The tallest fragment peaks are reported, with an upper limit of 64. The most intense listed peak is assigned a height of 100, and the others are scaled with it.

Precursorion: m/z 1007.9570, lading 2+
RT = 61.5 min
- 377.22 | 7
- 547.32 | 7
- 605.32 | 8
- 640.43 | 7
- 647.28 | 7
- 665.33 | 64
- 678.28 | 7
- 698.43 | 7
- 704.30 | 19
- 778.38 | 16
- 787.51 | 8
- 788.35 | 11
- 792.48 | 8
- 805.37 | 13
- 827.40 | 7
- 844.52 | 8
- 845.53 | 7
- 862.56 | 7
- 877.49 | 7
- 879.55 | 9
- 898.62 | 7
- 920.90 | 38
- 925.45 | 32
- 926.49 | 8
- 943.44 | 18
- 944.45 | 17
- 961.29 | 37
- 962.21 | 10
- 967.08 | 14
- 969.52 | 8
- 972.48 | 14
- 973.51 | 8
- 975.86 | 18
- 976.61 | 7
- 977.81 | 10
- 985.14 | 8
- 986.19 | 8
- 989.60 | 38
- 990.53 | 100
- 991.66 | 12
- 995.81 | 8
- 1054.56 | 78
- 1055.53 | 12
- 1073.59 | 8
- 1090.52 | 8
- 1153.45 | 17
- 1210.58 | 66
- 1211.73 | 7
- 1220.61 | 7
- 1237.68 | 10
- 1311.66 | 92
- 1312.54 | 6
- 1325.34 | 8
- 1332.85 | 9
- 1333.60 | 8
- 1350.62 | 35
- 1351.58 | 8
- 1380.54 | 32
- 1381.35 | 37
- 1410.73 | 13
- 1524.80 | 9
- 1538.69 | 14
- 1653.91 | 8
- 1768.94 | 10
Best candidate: M[Oxidation]VDENVTGVEFIGMNTDK - 99%
PTMs: oxidation on M1; Calculated mass: 2013.9023 Da; Mass error: -1.4 ppm; Explained intensity: 56%; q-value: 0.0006; Protein match: Cell division protein FtsZ (ftsZ, A0A1M5TTR4); Location: 31-48; Measured neutral mass: 2013.899 Da; Stretches of unproven order: M1-V2, G13-M14, N15-K18
Ions assigned: y6 = 665.33 | y7 = 778.38 | y8 = 925.45 | y9 = 1054.56 | y10 = 1153.45 | y11 = 1210.58 | y12 = 1311.66 | y13 = 1410.73 | y14 = 1524.80 | y15 = 1653.91 | y15 2+ = 827.40 | y16 = 1768.94 | b5 = 605.32 | b6 = 704.30 | b7 = 805.37 | b8 = 862.56 | b9 = 961.29 | b10 = 1090.52 | b11 = 1237.68 | b12 = 1350.62 | b14 = 1538.69 | b7-NH3 = 788.35 | b9-H2O = 943.44 | b11-NH3 = 1220.61 | y8 M+1 = 926.49 | b9 M+1 = 962.21 | y9 M+1 = 1055.53 | y11 M+1 = 1211.73 | y12 M+1 = 1312.54 | b12 M+1 = 1351.58

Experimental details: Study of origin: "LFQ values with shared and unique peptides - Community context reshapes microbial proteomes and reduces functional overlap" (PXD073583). Synthetic consortia of gut-derived bacteria were grown as single cultures, pairwise cultures and four-member communities in YCFA medium with wheat straw fiber or fructose as the carbon source. Proteomes of cell pellets and supernatants were profiled to test how community partners, versus carbon source, shape each species' protein abundance and functional overlap. The sample: medium: YCFA medium. Proteins were subjected to digestion with trypsin. MS/MS fragmentation: CID. The fragment scans are low resolution (about ±0.5 m/z).